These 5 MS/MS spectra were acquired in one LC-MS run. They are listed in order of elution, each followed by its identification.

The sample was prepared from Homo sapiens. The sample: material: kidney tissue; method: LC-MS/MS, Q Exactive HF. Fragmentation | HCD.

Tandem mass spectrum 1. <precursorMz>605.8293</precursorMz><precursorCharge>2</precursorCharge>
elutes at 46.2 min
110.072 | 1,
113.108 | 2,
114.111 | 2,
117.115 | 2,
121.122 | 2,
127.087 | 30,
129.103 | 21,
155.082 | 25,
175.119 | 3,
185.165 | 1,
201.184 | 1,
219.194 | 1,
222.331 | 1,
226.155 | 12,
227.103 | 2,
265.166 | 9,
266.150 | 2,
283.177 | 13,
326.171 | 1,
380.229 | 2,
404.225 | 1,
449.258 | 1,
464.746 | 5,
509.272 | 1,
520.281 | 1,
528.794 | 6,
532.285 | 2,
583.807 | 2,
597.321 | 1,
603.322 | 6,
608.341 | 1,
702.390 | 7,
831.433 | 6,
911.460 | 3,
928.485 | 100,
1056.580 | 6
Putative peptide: GPKPEVAQQTR
Certainty: confident
Monoisotopic mass: 1209.6466 Da; Stretches of unproven order: G1-P2, Q9-T10
Assigned peaks:
928.49 y8
127.09 a2
155.08 b2
283.18 b3
226.16 PK internal
265.17 b3-H2O
702.39 y6
1056.58 y9
528.79 y9++
831.43 y7
603.32 y5
464.75 y8++
175.12 y1
911.46 y8-NH3
266.15 b3-NH3
227.10 PE internal
532.29 y4
380.23 b4
597.32 prec-NH3++
404.23 y3
608.34 b6
520.28 y9-NH3++
326.17 PEV internal
509.27 b5

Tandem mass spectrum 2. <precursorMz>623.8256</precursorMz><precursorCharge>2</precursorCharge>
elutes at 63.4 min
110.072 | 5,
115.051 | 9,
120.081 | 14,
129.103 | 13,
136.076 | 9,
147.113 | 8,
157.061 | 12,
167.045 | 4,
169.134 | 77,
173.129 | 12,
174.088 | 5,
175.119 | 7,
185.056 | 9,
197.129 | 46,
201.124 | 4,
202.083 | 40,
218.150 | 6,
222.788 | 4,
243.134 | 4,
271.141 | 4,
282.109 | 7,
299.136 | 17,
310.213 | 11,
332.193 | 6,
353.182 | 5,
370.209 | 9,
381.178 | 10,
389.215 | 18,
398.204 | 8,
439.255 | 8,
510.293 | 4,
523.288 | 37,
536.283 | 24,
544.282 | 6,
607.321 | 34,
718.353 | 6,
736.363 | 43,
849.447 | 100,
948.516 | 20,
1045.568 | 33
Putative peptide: SNPVLEAFGNAK
Certainty: confident
Monoisotopic mass: 1245.6354 Da; Stretches of unproven order: S1-N2
Assigned peaks:
849.45 y8
169.13 PV-CO internal
197.13 PV internal
736.36 y7
202.08 b2
523.29 y10++
607.32 y6
1045.57 y10
536.28 y5
948.52 y9
389.22 y4
299.14 b3
120.08 immonium F
129.10 y1-H2O
310.21 PVL internal
381.18 b4-NH3
185.06 b2-NH3
370.21 a4
147.11 y1
398.20 b4
439.26 PVLE internal
282.11 b3-NH3
332.19 y3
718.35 y7-H2O
218.15 y2
174.09 a2
271.14 a3
510.29 PVLEA internal
243.13 LE internal
201.12 y2-NH3

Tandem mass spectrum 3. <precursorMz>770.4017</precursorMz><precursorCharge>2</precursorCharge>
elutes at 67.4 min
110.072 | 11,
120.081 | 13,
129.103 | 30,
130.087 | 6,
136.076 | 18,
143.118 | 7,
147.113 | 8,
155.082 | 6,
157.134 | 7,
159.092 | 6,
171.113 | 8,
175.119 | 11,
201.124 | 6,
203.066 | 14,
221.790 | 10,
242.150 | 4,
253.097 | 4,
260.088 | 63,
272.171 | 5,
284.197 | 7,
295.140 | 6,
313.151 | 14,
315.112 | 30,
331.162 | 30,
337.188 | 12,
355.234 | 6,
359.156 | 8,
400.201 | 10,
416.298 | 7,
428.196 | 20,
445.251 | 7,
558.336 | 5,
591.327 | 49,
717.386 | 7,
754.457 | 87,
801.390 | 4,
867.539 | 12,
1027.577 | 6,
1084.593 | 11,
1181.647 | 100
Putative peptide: SDGVPGC[+57.0215]LPVLAAAGR
Certainty: confident
Monoisotopic mass: 1538.7875 Da; Stretches of unproven order: S1-D2, P9-V10, A12-G15
Assigned peaks:
1181.65 y12
754.46 y8
260.09 b3
591.33 y12++
315.11 PGC[+57.0215] internal
331.16 a4
428.20 PGC[+57.0215]L internal
203.07 b2
867.54 y9
1084.59 y11
175.12 y1
359.16 b4
445.25 y5
284.20 VLA internal
1027.58 y10
155.08 PG internal
355.23 VLAA internal
558.34 y6

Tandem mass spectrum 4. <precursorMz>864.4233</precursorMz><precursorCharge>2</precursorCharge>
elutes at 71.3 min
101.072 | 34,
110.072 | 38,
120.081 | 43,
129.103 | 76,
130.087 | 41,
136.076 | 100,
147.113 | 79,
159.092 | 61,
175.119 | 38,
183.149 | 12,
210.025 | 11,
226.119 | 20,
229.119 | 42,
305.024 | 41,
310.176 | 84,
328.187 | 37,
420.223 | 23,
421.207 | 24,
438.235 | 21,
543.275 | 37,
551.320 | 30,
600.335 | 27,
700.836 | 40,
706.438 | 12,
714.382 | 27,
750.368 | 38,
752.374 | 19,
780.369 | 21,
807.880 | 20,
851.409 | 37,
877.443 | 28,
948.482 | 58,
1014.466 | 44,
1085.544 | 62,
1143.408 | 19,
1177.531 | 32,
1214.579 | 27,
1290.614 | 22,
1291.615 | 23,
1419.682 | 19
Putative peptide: IDVWEHAYYLQYK
Certainty: confident
Monoisotopic mass: 1726.8355 Da; Stretches of unproven order: none
Assigned peaks:
136.08 immonium Y
310.18 y2
147.11 y1
129.10 y1-H2O
1085.54 y8
159.09 immonium W
948.48 y7
1014.47 b8
229.12 b2
130.09 y1-NH3
700.84 y10++
110.07 immonium H
750.37 y11++
328.19 b3
543.28 y8++
851.41 b7
101.07 immonium Q
1177.53 b9
551.32 y4
877.44 y6
714.38 y5
1214.58 y9
421.21 y3-NH3
420.22 y3-H2O
1291.62 b10 13C
1290.61 b10
438.24 y3
780.37 b6
807.88 y12++
752.37 a6

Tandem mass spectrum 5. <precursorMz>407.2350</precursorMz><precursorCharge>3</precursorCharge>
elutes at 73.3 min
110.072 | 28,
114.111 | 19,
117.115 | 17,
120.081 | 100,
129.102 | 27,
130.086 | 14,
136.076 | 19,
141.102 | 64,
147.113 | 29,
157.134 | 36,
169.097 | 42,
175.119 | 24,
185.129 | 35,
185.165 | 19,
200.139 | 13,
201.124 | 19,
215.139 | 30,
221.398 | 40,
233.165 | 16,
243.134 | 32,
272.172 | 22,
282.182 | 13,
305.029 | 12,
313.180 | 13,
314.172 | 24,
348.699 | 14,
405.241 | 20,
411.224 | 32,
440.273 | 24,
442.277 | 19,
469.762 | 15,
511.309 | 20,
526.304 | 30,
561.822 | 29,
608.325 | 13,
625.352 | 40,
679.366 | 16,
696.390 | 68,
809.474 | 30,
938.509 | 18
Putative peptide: PALEIANAHRK
Certainty: confident
Monoisotopic mass: 1218.6833 Da; Stretches of unproven order: H9-R10
Assigned peaks:
696.39 y6
141.10 a2
169.10 b2
625.35 y5
157.13 AL-CO internal
185.13 AL internal
411.22 b4
243.13 LE internal
526.30 y9++
809.47 y7
215.14 LE-CO internal
147.11 y1
561.82 y10++
110.07 immonium H
129.10 y1-H2O
440.27 y3
314.17 ALE internal
405.24 y7++
511.31 y4
938.51 y8
679.37 y6-NH3
469.76 y8++
130.09 y1-NH3
348.70 y6++
282.18 b3
313.18 y5++
608.33 y5-NH3